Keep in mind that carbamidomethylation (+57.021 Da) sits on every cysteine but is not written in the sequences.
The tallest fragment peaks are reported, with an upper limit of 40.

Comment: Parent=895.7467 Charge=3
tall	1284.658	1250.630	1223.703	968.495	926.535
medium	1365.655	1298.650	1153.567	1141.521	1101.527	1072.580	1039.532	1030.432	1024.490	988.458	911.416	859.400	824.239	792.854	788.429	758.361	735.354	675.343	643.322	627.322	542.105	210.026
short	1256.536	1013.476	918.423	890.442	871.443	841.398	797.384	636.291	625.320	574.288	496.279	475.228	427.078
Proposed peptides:
  TDAGSEPEKDPETNLLEEEDELKP, probability 0.60
Annotated peaks: 792.85 (b15(2+)), 841.40 (y7-H2O), 859.40 (y7), 988.46 (y8), 1030.43 (b10), 1101.53 (y9), 1256.54 (b12)

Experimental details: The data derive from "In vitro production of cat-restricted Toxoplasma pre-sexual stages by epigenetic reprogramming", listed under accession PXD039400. The study's record names Homo sapiens and Toxoplasma gondii RH. The study tests whether the transcription factors AP2XII-1 and AP2XI-2 repress merozoite genes in Toxoplasma tachyzoites. Human fibroblasts were infected with an RH strain in which both factors carry auxin-inducible degrons. The cells were treated with indole-3-acetic acid for 24, 32 or 48 h or mock-treated, and whole-proteome changes were measured in three biological replicates per condition. Sample conditions: strain: RH AP2XII-1 mAID / AP2XI-2 mAID; material: infected human foreskin fibroblast cells; genotype: AP2XII-1 and AP2XI-2 conditional double knockdown (auxin-inducible degron); treatment: indole-3-acetic acid (AP2 depletion); time: 48 h; medium: DMEM with 10% fetal bovine serum. The digest was prepared with trypsin. The spectra were recorded on Q Exactive HF.